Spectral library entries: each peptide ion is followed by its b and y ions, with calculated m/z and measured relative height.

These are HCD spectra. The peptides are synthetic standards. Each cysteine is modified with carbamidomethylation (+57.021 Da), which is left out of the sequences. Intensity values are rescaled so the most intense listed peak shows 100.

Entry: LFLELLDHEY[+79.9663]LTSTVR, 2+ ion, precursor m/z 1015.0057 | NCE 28
175.119, 46 "y1"
261.160, 69 "b2"
374.244, 29 "b3"
375.235, 14 "y3"
462.267, 29 "y4"
503.286, 61 "b4"
563.315, 10 "y5"
593.269, 33 "y9++"
616.370, 63 "b5"
676.399, 9 "y6"
707.324, 26 "y11++"
763.866, 71 "y12++"
828.387, 37 "y13++"
884.930, 74 "y14++"
919.428, 47 "y7"
958.464, 13 "y15++"
981.540, 29 "b8"
1048.471, 37 "y8"
1185.530, 100 "y9"
1300.557, 96 "y10"
1353.613, 11 "b10"
1413.641, 43 "y11"

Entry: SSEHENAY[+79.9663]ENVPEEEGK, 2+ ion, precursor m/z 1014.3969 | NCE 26
204.134, 8 "y2"
333.177, 7 "y3"
441.173, 6 "b4"
462.219, 4 "y4"
570.215, 11 "b5"
684.258, 7 "b6"
688.315, 100 "y6"
755.295, 9 "b7"
787.383, 6 "y7"
862.844, 19 "y14++"
901.426, 3 "y8"
927.365, 3 "y15++"
998.325, 9 "b8"
1030.469, 2 "y9"
1127.368, 6 "b9"
1241.411, 7 "b10"
1273.498, 7 "y10"
1340.479, 70 "b11"
1344.536, 8 "y11"
1458.578, 8 "y12"

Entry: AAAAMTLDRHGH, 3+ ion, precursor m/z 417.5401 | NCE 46
143.081, 100 "b2"
156.077, 78 "y1"
213.098, 53 "y2"
214.119, 17 "b3"
253.633, 1 "y4++"
350.157, 19 "y3"
367.688, 1 "y6++"
418.212, 2 "y7++"
451.232, 1 "b9++"
506.258, 19 "y4"
621.285, 14 "y5"
734.369, 12 "y6"
835.417, 12 "y7"
901.456, 1 "b9"
966.457, 2 "y8"

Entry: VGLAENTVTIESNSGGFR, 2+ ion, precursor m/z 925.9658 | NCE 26
175.119, 4 "y1"
270.181, 12 "b3"
341.218, 7 "b4"
379.209, 2 "y3"
436.230, 5 "y4"
470.261, 8 "b5"
523.262, 8 "y5"
584.304, 6 "b6"
637.305, 8 "y6"
685.352, 8 "b7"
724.337, 27 "y7"
755.860, 2 "y14++"
784.420, 9 "b8"
791.379, 2 "y15++"
847.921, 2 "y16++"
853.380, 52 "y8"
885.468, 4 "b9"
966.464, 27 "y9"
998.552, 3 "b10"
1067.512, 100 "y10"
1127.594, 3 "b11"
1166.580, 40 "y11"
1267.628, 24 "y12"
1381.671, 35 "y13"
1510.713, 19 "y14"
1581.750, 6 "y15"

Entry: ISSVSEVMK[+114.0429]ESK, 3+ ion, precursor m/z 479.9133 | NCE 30
147.113, 22 "y1"
201.123, 26 "b2"
234.145, 28 "y2"
363.187, 21 "y3"
368.687, 12 "y5++"
418.221, 5 "y6++"
526.258, 18 "y8++"
575.792, 7 "y9++"
603.298, 6 "b6"
605.325, 67 "y4"
619.308, 6 "y10++"
662.824, 16 "y11++"
736.366, 100 "y5"
835.434, 54 "y6"
964.477, 28 "y7"
1051.509, 89 "y8"
1150.577, 7 "y9"